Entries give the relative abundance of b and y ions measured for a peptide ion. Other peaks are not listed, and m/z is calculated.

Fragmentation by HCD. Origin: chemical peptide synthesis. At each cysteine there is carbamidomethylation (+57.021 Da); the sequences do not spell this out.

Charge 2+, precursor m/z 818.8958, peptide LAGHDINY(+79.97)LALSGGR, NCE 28
175.1190 14 y1
289.1619 11 y3
376.1939 53 y4
379.2088 30 b4
489.2780 20 y5
494.2358 29 b5
607.3198 14 b6
673.3992 21 y7
698.3245 64 y12++
726.8352 100 y13++
762.3538 44 y14++
916.4288 16 y8
1030.4717 53 y9
1143.5558 55 y10
1258.5828 87 y11
1261.5977 19 b11

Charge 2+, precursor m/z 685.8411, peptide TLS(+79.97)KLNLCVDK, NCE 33
147.1128 49 y1
215.1390 16 b2
262.1397 68 y2
361.2082 21 y3
495.2761 12 y8++
521.2388 34 y4
634.3229 24 y5
748.3658 82 y6
861.4499 100 y7
989.5448 20 y8

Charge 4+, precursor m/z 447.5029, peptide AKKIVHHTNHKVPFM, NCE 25
150.0583 68 y1
200.1394 9 b2
297.1267 4 y2
328.2343 1 b3
339.2265 4 b6++
343.8699 3 b9+++
370.8553 2 y9+++
389.5562 4 b10+++
394.1795 6 y3
407.7560 4 b7++
432.2545 9 b11+++
441.3184 2 b4
458.2798 1 b8++
465.2773 14 b12+++
487.2498 3 y8++
493.2479 2 y4
497.6283 23 b13+++
515.3013 85 b9++
529.9574 27 y13+++
540.3868 1 b5
546.6511 100 b14+++
555.7793 5 y9++
572.6557 3 y14+++
583.8307 3 b10++
621.3429 2 y5
624.3088 2 y10++
647.8782 4 b11++
673.8430 2 y11++
677.4457 3 b6
697.4124 11 b12++
730.3850 2 y12++

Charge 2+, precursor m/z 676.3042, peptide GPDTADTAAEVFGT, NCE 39
120.0655 70 y1
155.0815 40 b2
177.0870 43 y2
270.1085 100 b3
324.1554 15 y3
371.1561 40 b4
442.1932 22 b5
557.2202 27 b6
658.2679 20 b7
729.3050 20 b8
800.3421 20 b9
929.3847 15 b10